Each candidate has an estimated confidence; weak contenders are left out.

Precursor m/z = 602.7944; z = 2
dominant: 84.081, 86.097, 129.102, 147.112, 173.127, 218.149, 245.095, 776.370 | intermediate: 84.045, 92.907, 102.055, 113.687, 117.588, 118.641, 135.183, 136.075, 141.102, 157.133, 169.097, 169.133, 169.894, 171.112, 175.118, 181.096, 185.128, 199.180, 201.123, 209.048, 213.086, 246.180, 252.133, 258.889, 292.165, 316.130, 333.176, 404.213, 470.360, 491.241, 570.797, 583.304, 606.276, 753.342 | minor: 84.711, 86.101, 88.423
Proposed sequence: M[Oxidation]PALGLSDADAK [near certain]
Modifications: oxidation on M1
Calculated monoisotopic mass: 1203.5805 Da
Precursor mass error: -5.2 ppm
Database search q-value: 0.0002
Source protein: Putative dihem cytochrome c (NITMOv2_0741, A0A0K2G990)
Position in protein: 298-309
Peaks accounted for:
m/z 86.097: immonium L/I
m/z 218.149: y2
m/z 129.102: y1-H2O
m/z 147.112: y1
m/z 245.095: b2
m/z 776.370: y8
m/z 84.081: immonium K-NH3
m/z 181.096: b2-CH4SO
m/z 201.123: y2-NH3
m/z 316.130: b3
m/z 570.797: parent-CH4SO++
m/z 404.213: y4
m/z 252.133: b3-CH4SO
m/z 606.276: y6
m/z 333.176: y3

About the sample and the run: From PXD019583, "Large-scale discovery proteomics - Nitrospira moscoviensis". Sampled organism(s): Nitrospira moscoviensis. Recorded for this sample: run type: fraction series; strain: M-1; genome: NZ_CP011801.1; material: cells; medium: NOB mineral salts medium with nitrite; setting: membrane bioreactor, steady state; extract: soluble protein fraction, high pH reversed-phase fractionated; fraction: high pH fraction 2. Proteolysis was carried out with trypsin. Instrument of acquisition: Q Exactive.